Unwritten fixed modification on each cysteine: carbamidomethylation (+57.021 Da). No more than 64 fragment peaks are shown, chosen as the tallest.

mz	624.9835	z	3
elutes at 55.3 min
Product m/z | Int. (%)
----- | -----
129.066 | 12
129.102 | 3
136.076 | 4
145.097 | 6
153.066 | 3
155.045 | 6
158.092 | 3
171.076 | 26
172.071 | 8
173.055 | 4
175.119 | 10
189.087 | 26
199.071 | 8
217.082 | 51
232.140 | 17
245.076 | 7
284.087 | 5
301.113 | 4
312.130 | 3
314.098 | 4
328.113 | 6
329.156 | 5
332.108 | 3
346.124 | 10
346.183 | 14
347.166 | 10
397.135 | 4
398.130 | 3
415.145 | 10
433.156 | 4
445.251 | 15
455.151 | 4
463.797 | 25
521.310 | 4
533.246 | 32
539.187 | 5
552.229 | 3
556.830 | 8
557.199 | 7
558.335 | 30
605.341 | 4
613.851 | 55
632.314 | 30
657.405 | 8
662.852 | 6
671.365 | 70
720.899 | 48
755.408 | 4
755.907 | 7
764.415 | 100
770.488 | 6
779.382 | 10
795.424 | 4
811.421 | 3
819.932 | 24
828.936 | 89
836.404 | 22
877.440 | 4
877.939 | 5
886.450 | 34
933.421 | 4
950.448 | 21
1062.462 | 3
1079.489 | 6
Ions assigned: {"y1": 175.119, "y3": 346.183, "y4": 445.251, "y5": 558.335, "y6": 657.405, "y7": 770.488, "y8^2+": 463.797, "y9^2+": 521.310, "y10^2+": 556.830, "y11^2+": 613.851, "y12^2+": 671.365, "y13^2+": 720.899, "y14^2+": 764.415, "y15^2+": 828.936, "y16^2+": 886.450, "b2": 217.082, "b3": 346.124, "b4": 433.156, "b10^2+": 552.229, "y1-17": 158.092, "y3-17": 329.156, "y11-17^2+": 605.341, "y12-17^2+": 662.852, "y14-18^2+": 755.408, "y14-17^2+": 755.907, "y15-18^2+": 819.932, "y16-18^2+": 877.440, "y16-17^2+": 877.939, "b2-18": 199.071, "b3-18": 328.113, "b4-18": 415.145, "a2": 189.087, "internal GN": 172.071, "internal DE": 245.076, "internal DNA": 301.113, "internal DES-18": 314.098, "internal DES": 332.108}
Interpretation: TDESVDNADRLVLVGNR (confidence 99%)
Modifications: none; Calculated monoisotopic mass: 1871.9337 Da; Error: -2.7 ppm; Explained intensity: 74%; Bonds covered: 15 of 16; Source protein: BNR/Asp-box repeat domain protein (PBR_0538, D8DZS3); Stretches of unproven order: G15-N16

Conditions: Material from Segatella baroniae B14 was analysed. Conditions of this sample: strain: B14; material: cells; medium: M2-B. Digestion of the proteins employed trypsin. Fragmentation was carried out by HCD, with Q Exactive HF as the instrument.